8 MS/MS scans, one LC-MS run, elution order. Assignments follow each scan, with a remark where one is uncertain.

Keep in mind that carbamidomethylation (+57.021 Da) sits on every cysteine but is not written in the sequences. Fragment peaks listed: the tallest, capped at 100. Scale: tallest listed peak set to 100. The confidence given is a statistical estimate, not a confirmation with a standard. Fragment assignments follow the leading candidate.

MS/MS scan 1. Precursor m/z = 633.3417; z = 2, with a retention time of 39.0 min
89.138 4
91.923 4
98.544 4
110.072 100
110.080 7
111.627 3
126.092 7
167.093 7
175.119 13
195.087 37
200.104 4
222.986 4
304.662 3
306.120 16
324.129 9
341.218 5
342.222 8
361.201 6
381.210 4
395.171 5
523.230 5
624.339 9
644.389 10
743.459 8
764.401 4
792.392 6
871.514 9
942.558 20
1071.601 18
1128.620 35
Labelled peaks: y1 +R 175.119, y2 +W 361.201, y4 +K(+42.01)I 644.389, y5 +V 743.459, y6 +Q 871.514, y7 +A 942.558, y8 +E 1071.601, y9 +G 1128.620, b2 +HG 195.087, b3 +E 324.129, b4 +A 395.171, b5 +Q 523.230, b7 +VK(+42.01) 792.392, b3-H2O 306.120, a2 167.093, precursor-H2O^2+ 624.339, int(AQ) 200.104, imm(H) 110.072, imm(K(ac)-NH3) 126.092
Assignment: HGEAQVK(+42.01)IWR
Certainty: confident
Close rivals: none close
Modified residues: acetylation on K7
Formula: C57H88N18O15

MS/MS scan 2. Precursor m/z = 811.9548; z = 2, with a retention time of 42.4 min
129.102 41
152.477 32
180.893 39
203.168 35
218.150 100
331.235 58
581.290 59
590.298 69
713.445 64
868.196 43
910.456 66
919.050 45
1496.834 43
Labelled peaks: y2 +AK 218.150, y3 +I 331.235, y7 713.445, b8 910.456, b11^2+ +PTA 590.298, y1-H2O 129.102, b11-H2O^2+ 581.290
Assignment: AFGQAK(+42.01)HQPTAIIAK
Certainty: likely
Close rivals: (+42.01)-AFGQAKHQPTAIIAK, unlikely
Localization is not certain.

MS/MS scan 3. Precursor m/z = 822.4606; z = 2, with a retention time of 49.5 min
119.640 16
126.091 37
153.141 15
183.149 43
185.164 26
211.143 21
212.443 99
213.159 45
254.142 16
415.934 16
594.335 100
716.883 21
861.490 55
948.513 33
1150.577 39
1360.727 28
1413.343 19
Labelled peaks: y5 594.335, y7 +PK(+42.01) 861.490, y8 +S 948.513, y10 +SD 1150.577, y12 +PI 1360.727, b2 +IV 213.159, a2 185.164, int(PI-CO) 183.149, int(PI) 211.143, imm(K(ac)-NH3) 126.091
Assignment: IVAPISDSPK(+42.01)PPPQR
Certainty: probable
Close rivals: none close
Modified residues: acetylation on K10
Formula: C74H122N20O22

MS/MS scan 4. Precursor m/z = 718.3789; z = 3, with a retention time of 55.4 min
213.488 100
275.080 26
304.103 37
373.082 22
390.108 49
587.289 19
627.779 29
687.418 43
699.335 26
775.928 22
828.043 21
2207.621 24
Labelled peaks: y5 687.418, b6 699.335, b11^2+ 627.779
Assignment: SRPKDDPEVDDLVLQTK(+42.01)R
Certainty: possible
Close rivals: none close

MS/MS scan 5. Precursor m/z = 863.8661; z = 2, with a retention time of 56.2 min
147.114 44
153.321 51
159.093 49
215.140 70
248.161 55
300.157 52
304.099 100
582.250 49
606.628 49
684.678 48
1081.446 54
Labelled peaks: y1 +K 147.114, y2 +T 248.161, y8 1081.446, b3 +LEG 300.157, a2 215.140, imm(W) 159.093
Assignment: LEGWCCQMDK(+42.01)ETK
Certainty: probable
Close rivals: none close
Modified residues: acetylation on K10
Formula: C71H111N19O25S3

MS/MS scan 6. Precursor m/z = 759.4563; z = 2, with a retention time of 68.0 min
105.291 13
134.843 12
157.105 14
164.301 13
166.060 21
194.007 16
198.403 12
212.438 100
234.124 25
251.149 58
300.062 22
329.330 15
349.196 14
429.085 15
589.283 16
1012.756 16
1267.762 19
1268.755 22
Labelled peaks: y11 1267.762, b2 +HL 251.149, b11-H2O 1268.755
Assignment: HLVK(+42.01)KPSRIQGGR
Certainty: possible
Close rivals: HLVKK(+42.01)PSRIQGGR, unlikely
Localization is not certain.

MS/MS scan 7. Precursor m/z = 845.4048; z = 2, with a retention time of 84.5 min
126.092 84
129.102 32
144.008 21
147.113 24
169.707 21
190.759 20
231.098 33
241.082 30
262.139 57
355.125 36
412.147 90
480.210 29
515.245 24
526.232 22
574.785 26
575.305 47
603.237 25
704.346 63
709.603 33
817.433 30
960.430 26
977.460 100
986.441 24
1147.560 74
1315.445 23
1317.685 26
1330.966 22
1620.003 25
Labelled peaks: y1 +K 147.113, y2 +D 262.139, y5 +EAI 575.305, y6 +E 704.346, y7 +I 817.433, y8 +C 977.460, y9 +K(+42.01) 1147.560, y11 +GL 1317.685, y1-H2O 129.102, y8-NH3 960.430, b2-H2O 241.082, b3-H2O 355.125, b4-H2O 412.147, a2 231.098, imm(K(ac)-NH3) 126.092
Assignment: EENGLK(+42.01)CIEEAIDK
Certainty: confident
Close rivals: none close
Modified residues: acetylation on K6
Formula: C70H116N18O28S

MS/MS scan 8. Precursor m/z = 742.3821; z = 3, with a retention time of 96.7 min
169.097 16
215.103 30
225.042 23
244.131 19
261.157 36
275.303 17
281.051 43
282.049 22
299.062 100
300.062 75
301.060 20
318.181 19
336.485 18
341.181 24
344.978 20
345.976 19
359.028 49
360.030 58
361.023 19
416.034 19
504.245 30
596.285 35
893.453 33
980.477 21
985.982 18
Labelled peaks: y2 +NK 261.157, y5 +GFM 596.285, y8 +PSI 893.453, y9 +S 980.477, b2 +VD 215.103, y2-NH3 244.131, int(IGF) 318.181, int(PDK) 341.181, int(PDKY) 504.245
Assignment: VDLPDKYPFK(+42.01)SPSIGFMNK
Certainty: possible
Close rivals: VDLPDK(+42.01)YPFKSPSIGFMNK, unlikely
Localization is not certain.

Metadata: Species: Mus musculus. Recorded for this sample: strain: 3T3-L1; material: differentiating adipocyte cells; extract: acetyl-lysine peptide immunoaffinity enrichment. Protease for the digest: trypsin. Data acquired on Q Exactive HF.